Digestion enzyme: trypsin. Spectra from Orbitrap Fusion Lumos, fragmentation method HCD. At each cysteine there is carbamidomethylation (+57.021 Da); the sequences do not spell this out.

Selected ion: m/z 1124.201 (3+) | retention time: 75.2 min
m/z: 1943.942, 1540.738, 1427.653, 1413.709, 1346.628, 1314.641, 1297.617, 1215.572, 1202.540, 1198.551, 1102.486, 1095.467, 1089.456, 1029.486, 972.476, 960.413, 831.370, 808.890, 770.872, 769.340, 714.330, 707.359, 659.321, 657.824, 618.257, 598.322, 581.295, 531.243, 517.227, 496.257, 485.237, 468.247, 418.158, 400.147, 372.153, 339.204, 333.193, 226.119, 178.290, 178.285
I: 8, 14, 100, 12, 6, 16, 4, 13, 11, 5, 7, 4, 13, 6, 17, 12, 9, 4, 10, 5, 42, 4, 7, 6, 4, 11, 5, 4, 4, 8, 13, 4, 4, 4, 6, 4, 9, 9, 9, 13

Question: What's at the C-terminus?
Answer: That is lysine (K).

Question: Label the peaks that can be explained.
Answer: 333.193: y2 | 496.257: y3 | 659.321: y4 | 831.370: y6 | 960.413: y7 | 1089.456: y8 | 1202.540: y9 | 1427.653: y11 | 714.330: y11++ | 1540.738: y12 | 770.872: y12++ | 372.153: b4 | 485.237: b5 | 598.322: b6 | 1102.486: b10 | 1215.572: b11 | 1314.641: b12 | 1413.709: b13 | 1943.942: b18 | 581.295: b6-NH3 | 1198.551: b11-NH3 | 1297.617: b12-NH3 | 226.119: internal PQ | 339.204: internal QLP | 418.158: internal DSSQ | 468.247: internal PQLE

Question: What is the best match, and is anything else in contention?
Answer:
1) DAANLLTNCEIVVDSSQLPQLEEGDYYWK	almost certain, 99%

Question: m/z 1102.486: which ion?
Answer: m/z 1102.486 corresponds to b10, i.e. the first 10 residues (DAANLLTNCE), charge 1+.

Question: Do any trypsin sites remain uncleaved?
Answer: Count: 0.

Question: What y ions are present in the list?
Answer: y2, y3, y4, y6, y7, y8, y9, y11 and y12.